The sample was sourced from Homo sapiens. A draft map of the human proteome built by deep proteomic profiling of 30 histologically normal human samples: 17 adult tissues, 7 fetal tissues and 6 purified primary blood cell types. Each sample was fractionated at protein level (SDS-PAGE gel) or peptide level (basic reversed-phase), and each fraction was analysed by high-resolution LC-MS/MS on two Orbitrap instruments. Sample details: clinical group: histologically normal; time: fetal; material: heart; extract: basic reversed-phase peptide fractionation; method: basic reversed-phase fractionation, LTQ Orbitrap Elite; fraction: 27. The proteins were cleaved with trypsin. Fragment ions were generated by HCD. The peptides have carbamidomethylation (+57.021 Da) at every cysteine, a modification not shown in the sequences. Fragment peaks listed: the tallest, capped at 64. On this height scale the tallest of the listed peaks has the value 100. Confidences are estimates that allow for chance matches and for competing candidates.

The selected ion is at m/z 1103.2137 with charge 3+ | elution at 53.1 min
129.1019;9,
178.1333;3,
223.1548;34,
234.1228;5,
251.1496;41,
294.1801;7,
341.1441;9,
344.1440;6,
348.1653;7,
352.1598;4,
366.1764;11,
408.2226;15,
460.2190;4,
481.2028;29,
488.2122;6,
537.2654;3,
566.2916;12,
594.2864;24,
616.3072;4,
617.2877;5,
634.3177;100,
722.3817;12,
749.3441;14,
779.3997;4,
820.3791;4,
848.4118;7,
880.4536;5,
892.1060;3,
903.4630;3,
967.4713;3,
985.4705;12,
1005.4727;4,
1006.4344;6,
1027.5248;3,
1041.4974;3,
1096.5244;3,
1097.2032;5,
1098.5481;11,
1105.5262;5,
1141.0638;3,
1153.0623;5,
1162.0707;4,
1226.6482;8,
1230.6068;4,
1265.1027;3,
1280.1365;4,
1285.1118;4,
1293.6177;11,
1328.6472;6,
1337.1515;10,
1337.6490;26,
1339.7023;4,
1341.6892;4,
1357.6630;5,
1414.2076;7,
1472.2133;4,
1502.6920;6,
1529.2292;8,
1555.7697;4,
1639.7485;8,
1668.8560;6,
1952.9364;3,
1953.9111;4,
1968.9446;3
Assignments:
294.1801  y2
408.2226  y3
537.2654  y4
634.3177  y5
749.3441  y6
848.4118  y7
985.4705  y8
1226.6482  y10
1265.1027  y21 2+
1293.6177  y22 2+
1357.6630  y23 2+
1414.2076  y24 2+
1529.2292  y26 2+
251.1496  b2
366.1764  b3
481.2028  b4
594.2864  b5
722.3817  b6
779.3997  b7
880.4536  b8
1027.5248  b9
1098.5481  b10
1105.5262  b19 2+
1162.0707  b20 2+
1230.6068  b21 2+
1280.1365  b22 2+
1337.6490  b23 2+
129.1019  y1-H2O
616.3072  y5-H2O
617.2877  y5-NH3
1285.1118  y22-NH3 2+
348.1653  b3-H2O
1096.5244  b19-H2O 2+
1153.0623  b20-H2O 2+
1328.6472  b23-H2O 2+
223.1548  a2
566.2916  a5
1097.2032  parent-H2O 3+
341.1441  int PEN
344.1440  int LDD
352.1598  int HVD
488.2122  int PENF
Best match: HLDDLKGTFAQ(deam)LSELHCDKLHVDPENFK [firm]
Chemical formula: C146H223N39O47S
Precursor mass error: +6.4 ppm
Share of listed intensity explained: 84%
Measured neutral mass: 3306.619 Da
Stretches of unproven order: H1-L2, Q11-D18, F27-K28